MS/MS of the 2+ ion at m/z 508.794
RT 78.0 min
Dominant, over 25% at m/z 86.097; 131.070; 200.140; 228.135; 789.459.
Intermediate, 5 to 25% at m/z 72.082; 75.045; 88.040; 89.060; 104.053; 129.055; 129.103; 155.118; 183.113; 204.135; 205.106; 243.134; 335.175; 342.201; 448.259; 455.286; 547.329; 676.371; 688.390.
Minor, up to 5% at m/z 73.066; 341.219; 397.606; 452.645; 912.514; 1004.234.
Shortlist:
- NIIEVLMGK, probability 99%
Modified residues: none | Chemical formula: C45H81N11O13S | Theoretical neutral mass: 1015.5736 Da | Species: Plasmodium falciparum | Measured neutral mass: 1015.573 Da
Fragment assignments: 200.14 [a2+] | 86.10 [immonium L/I] | 789.46 [y7+] | 228.14 [b2+] | 335.18 [y3+] | 342.20 [IEV internal] | 676.37 [y6+] | 72.08 [immonium V] | 104.05 [immonium M] | 448.26 [y4+] | 547.33 [y5+] | 204.14 [y2+] | 129.10 [y1-H2O+] | 243.13 [IE internal] | 455.29 [IIEV internal] | 341.22 [b3+]

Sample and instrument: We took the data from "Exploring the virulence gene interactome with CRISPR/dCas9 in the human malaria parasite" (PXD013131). The origin of the sample is Plasmodium falciparum 3D7. Experimental condition: strain: 3D7. Enzymatic digestion was performed using trypsin. Peptides were fragmented with HCD and the spectra were recorded on Q Exactive HF-X.